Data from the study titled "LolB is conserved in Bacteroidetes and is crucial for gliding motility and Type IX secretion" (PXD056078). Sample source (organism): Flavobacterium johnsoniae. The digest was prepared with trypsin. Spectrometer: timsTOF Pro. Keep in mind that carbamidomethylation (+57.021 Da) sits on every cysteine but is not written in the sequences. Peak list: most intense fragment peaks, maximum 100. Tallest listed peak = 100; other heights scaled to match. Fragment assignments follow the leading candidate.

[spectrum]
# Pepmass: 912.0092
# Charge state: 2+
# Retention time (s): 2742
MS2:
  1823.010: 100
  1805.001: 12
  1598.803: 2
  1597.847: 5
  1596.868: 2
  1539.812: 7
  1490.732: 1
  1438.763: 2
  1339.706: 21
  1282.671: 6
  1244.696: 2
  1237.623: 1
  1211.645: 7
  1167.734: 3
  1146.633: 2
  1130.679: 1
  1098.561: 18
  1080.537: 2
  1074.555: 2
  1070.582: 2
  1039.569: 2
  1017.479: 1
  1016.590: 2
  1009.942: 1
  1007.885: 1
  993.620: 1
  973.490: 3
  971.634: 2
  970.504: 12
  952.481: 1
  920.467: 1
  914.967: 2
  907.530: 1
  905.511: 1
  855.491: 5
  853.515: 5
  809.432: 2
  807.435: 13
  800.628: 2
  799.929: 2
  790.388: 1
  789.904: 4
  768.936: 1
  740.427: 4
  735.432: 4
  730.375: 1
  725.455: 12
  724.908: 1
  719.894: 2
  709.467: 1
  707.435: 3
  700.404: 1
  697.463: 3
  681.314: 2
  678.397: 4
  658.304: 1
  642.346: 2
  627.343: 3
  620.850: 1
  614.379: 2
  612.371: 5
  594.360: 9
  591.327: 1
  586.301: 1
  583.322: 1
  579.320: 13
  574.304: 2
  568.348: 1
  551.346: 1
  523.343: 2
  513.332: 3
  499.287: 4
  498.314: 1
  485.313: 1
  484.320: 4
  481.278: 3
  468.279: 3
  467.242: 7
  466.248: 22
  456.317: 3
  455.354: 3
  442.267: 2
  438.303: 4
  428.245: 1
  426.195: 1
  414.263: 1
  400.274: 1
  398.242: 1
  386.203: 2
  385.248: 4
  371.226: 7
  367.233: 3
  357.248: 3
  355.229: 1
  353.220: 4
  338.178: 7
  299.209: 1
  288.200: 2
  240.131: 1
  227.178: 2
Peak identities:
338.178 y_2 +YR
466.248 y_3 +Q
579.320 y_4 +I
678.397 y_5 +V
807.435 y_6 +E
970.504 y_7 +Y
1098.561 y_8 +Q
1211.645 y_9 +L
1282.671 y_10 +A
1339.706 y_11 +G
1438.763 y_12 +V
719.894 y_12 2+
1539.812 y_13 +T
1596.868 y_14 +G
227.178 b_2 +II
385.248 b_4 +GT
484.320 b_5 +V
612.371 b_7 +GA
725.455 b_8 +L
853.515 b_9 +Q
1016.590 b_10 +Y
1244.696 b_12 +EV
952.481 y_7-H2O
1080.537 y_8-H2O
789.904 y_14-H2O 2+
367.233 b_4-H2O
594.360 b_7-H2O
707.435 b_8-H2O
357.248 a_4
456.317 a_5
697.463 a_8
1823.010 parent
Peptide matches:
1. IIGTVGALQYEVIQYR	99%
Modified residues: none; Molecular formula: C84H135N21O24; Intensity explained: 67%; Bond coverage: 13 of 15; Precursor neutral mass: 1822.004 Da